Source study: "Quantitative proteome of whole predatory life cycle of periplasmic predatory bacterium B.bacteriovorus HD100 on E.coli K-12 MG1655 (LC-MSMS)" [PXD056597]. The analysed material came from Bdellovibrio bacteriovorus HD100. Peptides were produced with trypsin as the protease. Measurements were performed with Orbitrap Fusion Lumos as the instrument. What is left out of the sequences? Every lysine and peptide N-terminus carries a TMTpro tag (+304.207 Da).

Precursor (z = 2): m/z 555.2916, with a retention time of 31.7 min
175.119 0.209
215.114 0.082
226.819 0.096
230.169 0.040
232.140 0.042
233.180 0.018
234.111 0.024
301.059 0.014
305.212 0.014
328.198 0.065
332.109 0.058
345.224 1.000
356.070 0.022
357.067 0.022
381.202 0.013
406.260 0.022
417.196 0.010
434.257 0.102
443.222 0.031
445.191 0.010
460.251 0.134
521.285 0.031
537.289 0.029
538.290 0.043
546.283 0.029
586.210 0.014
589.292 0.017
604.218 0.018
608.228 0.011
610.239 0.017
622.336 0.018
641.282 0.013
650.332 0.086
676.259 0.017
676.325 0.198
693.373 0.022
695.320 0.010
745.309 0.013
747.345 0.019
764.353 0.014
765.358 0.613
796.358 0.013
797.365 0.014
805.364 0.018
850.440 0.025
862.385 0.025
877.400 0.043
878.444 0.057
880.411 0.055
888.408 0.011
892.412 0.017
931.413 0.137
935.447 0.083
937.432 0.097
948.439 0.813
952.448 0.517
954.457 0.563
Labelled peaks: [(345.224, "y3"), (765.358, "b4"), (175.119, "y1"), (676.325, "y6"), (460.251, "y4"), (434.257, "b1"), (650.332, "b3"), (215.114, "y2-17"), (328.198, "y3-17"), (332.109, "internal SED"), (878.444, "b5"), (232.140, "y2"), (521.285, "b2"), (443.222, "y4-17"), (546.283, "p-18^2+"), (406.260, "a1"), (747.345, "b4-18"), (622.336, "a3"), (589.292, "y5"), (305.212, "cleaved tag"), (445.191, "internal SEDL")]
Shortlist:
1) ESEDLGR (near certain, 99%)
Modified residues: only the fixed ones
Calculated monoisotopic mass: 1108.5685 Da
Precursor mass error: +0.1 ppm
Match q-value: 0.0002
Protein match: Ribosomal RNA small subunit methyltransferase H (rsmH, P62469)
Residues: 283-289
Precursor neutral mass: 1108.569 Da
Order not shown by the fragments: none